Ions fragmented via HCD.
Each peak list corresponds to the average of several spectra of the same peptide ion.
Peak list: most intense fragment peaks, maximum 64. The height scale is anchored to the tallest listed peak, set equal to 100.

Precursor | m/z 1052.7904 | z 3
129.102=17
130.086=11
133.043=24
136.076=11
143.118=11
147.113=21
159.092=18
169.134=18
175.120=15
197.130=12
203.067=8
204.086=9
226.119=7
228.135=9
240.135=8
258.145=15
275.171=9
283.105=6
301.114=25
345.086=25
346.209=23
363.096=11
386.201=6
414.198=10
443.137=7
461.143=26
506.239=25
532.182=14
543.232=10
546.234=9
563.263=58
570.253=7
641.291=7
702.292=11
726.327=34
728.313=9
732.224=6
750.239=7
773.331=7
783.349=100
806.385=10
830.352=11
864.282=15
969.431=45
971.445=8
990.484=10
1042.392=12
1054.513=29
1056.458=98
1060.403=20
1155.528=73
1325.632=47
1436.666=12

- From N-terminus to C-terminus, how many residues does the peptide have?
  30 amino acid residues.

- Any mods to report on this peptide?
  Yes. What should be reported: carbamidomethylation on C3, carbamidomethylation on C13 and carbamidomethylation on C27.

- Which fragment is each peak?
  147.11 (y1 +K); 275.17 (y2 +Q); 346.21 (y3 +A); 506.24 (y4 +C[Carbamidomethyl]); 563.26 (y5 +G); 726.33 (y6 +Y); 783.35 (y7 +G); 969.43 (y8 +W); 1056.46 (y9 +S); 1155.53 (y10 +V); 1325.63 (y12 +GI); 203.07 (b2 +DS); 363.10 (b3 +C[Carbamidomethyl]); 750.24 (b7); 864.28 (b9 +GG); 1060.40 (b11 +PV); 129.10 (y1-H2O); 130.09 (y1-NH3); 258.15 (y2-NH3); 546.23 (y5-NH3); 1436.67 (y13-NH3); 345.09 (b3-H2O); 732.22 (b7-H2O); 1042.39 (b11-H2O); 169.13 (int. PV-CO); 197.13 (int. PV); 301.11 (int. QGD); 461.14 (int. C[Carbamidomethyl]QGD); 133.04 (imm(C(cam))); 136.08 (imm(Y)); 159.09 (imm(W))

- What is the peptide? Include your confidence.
  DSC[Carbamidomethyl]QGDSGGPVAC[Carbamidomethyl]NGQLQGIVSWGYGC[Carbamidomethyl]AQK - 0.99

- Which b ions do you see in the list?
  b2, b3, b7, b9 and b11.

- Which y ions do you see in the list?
  y1, y2, y3, y4, y5, y6, y7, y8, y9, y10 and y12.

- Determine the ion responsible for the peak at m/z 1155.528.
  The peak at m/z 1155.528 is the ion y10, which here means the last 10 residues (VSWGYGCAQK), charge 1+.